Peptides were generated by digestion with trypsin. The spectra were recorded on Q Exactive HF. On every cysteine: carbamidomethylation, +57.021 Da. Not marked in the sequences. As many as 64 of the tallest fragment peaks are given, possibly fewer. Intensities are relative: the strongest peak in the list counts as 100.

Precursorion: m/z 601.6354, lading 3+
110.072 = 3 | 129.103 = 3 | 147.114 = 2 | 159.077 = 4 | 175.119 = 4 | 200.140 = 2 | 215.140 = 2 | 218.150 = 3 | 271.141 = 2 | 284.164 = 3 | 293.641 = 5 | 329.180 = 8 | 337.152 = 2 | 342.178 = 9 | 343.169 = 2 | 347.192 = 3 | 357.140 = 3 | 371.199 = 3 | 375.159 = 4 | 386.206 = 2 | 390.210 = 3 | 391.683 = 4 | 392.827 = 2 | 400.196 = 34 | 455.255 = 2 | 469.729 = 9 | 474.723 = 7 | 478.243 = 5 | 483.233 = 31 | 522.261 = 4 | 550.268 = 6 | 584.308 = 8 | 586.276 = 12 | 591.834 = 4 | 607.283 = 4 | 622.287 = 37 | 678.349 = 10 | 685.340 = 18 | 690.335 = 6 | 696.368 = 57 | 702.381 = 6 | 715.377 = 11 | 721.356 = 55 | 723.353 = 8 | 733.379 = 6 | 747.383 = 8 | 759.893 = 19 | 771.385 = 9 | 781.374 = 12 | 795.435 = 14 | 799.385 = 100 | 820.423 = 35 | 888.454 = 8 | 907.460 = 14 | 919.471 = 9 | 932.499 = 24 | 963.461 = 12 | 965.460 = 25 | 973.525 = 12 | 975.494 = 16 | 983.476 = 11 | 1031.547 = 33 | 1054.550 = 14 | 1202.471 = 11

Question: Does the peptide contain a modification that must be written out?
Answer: Nope.

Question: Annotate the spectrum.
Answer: 799.39 -> b6+ | 721.36 -> y7+ | 622.29 -> y6+ | 820.42 -> y8+ | 400.20 -> b6++ | 483.23 -> b8-H2O++ | 965.46 -> b8-H2O+ | 685.34 -> b5+ | 907.46 -> y9+ | 586.28 -> b4+ | 781.37 -> b6-H2O+ | 983.48 -> b8+ | 329.18 -> y3-H2O+ | 293.64 -> b4++ | 391.68 -> b6-NH3++ | 218.15 -> y2+ | 129.10 -> y1-H2O+ | 347.19 -> y3+ | 110.07 -> imm. H | 147.11 -> y1+ | 343.17 -> b5++ | 200.14 -> y2-H2O+

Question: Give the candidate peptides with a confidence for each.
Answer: HRYEVNPSVVGSMEAK, 99%